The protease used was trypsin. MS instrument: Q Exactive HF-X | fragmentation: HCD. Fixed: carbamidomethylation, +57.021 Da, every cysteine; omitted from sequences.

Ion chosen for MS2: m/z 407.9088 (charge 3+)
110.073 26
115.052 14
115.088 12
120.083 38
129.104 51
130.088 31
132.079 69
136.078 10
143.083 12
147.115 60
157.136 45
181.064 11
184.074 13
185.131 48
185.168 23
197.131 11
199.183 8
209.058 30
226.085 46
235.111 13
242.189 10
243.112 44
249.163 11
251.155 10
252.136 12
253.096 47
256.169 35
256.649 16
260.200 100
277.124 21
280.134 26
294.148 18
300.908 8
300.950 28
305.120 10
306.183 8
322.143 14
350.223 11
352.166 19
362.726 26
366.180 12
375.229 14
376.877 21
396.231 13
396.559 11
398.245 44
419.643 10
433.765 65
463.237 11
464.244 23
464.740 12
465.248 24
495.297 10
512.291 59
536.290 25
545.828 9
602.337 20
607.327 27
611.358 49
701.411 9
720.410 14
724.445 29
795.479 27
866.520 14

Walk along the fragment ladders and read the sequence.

The neutral mass calculated from the precursor m/z 407.9088 and charge 3+ is 1220.705 Da.

y-ion ladder, read starting at the C-terminus, from H2O plus a proton (19.018):
y1 147.115: +128.097 = K
y2 260.200: +113.085 = L/I
y3 375.229: +115.029 = D
y4 512.291: +137.062 = H
y6 724.445: +212.154 = possibly L/I + V
y7 795.479: +71.034 = A
y8 866.520: +71.041 = A
From the final y ion to the full peptide (MH+): 355.19 = a gap, left open

The b series is read from the N-terminus and starts from a proton (1.007):
b2 243.112: +242.105 = possibly N + Q
b(n) 611.358: +368.246 = a gap, left open

Across the two ladders, b 243.112 to the complement of y 866.520: 113.09 = L/I
Across the two ladders, b 611.358 to the complement of y 724.445: 113.08 = L/I
Across the two ladders, b 611.358 to the complement of y 512.291: 99.07 = V

Reading, N- to C-terminus: [242.105 Da]LAALVHDLK (unresolved stretches are given as masses). L is written for L/I.

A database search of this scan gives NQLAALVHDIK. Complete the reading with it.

242.105: NQ, 242.102 by calculation
Whole peptide: calculated 1220.688 Da, measured 1220.705.

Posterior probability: 0.99
Annotated peaks: y1 147.115, y2 260.200, y3 375.229, y4 512.291, y4²⁺ 256.649, y5²⁺ 306.183, y6 724.445, y6²⁺ 362.726, y7 795.479, y7²⁺ 398.245, y8 866.520, y8²⁺ 433.765, b2 243.112, b6 611.358, y1-H2O 129.104, y1-NH3 130.088, y2-H2O 242.189, y10-NH3²⁺ 545.828, b2-NH3 226.085, internal AA-CO 115.088, internal AA 143.083, internal LA-CO 157.136, internal LA 185.131, internal HD 253.096, internal LAA 256.169, internal LVH 350.223, internal VHD 352.166, internal HDI 366.180, internal LVHD 465.248, imm. H 110.073